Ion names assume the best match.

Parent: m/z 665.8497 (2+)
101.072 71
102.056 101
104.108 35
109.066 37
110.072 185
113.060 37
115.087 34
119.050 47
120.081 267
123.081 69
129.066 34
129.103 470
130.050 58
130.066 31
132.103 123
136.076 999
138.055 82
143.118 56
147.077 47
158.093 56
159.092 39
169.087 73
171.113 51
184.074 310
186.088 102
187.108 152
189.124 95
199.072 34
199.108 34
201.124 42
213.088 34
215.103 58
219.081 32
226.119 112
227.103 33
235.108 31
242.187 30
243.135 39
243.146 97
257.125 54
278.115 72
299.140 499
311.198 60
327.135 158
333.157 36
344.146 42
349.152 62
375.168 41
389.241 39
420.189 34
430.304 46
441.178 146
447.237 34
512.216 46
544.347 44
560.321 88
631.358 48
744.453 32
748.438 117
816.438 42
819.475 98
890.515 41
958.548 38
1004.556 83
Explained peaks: 132.103 y1 +L; 189.124 y2 +G; 430.304 y4 +KL; 544.347 y5 +N; 748.438 y7 +GF; 819.475 y8 +A; 890.515 y9 +A; 1004.556 y10 +N; 327.135 b2 +YY; 441.178 b3 +N; 512.216 b4 +A; 171.113 y2-H2O; 299.140 a2; 101.072 int AG-CO; 129.066 int AG; 158.093 int NA-CO; 186.088 int NA; 242.187 int KL; 243.146 int NK; 257.125 int NAA; 278.115 int YN; 349.152 int YNA; 420.189 int YNAA; 447.237 int GFNK; 120.081 immonium F; 136.076 immonium Y
Candidate: YYNAAGFNKLGL
Confidence in the match: firm, 99%
Modified residues: none; Calculated mass: 1329.6717 Da; Mass error: +9.8 ppm; Share of listed intensity explained: 55%; Species: Mus musculus

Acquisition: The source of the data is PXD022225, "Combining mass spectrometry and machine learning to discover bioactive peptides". The biological material was derived from Mus musculus. Experimental condition: material: brain; strain: C57BL/KS; genotype: Lepr db/+; health: lean control; time: age 15 weeks. Keep in mind that nobody digested this sample with a protease before measuring it. Precursors were fragmented using HCD.